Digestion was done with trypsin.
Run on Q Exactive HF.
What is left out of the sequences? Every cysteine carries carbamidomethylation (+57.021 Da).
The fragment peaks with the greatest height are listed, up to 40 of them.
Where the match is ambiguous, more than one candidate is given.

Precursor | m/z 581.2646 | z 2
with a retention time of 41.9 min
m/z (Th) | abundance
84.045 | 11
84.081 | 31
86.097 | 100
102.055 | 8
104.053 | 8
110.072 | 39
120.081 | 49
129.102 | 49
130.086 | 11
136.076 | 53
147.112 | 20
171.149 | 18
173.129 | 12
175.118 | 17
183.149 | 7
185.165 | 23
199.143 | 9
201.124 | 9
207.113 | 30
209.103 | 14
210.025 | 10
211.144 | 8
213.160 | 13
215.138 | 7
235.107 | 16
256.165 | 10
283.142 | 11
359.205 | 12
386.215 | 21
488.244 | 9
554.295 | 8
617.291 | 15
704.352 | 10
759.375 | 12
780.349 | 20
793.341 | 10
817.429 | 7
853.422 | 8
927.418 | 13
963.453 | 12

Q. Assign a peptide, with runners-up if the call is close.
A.
* AYFYEEPSR (99%)

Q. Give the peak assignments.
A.
ion	m/z
Imm-Y	136.076
Imm-F	120.081
a2	207.113
y6	780.349
y1	175.118
b2	235.107
y5	617.291
y7	927.418
y3	359.205
Imm-E-H2O	84.045
y4	488.244
Imm-E	102.055

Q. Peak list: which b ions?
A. b2.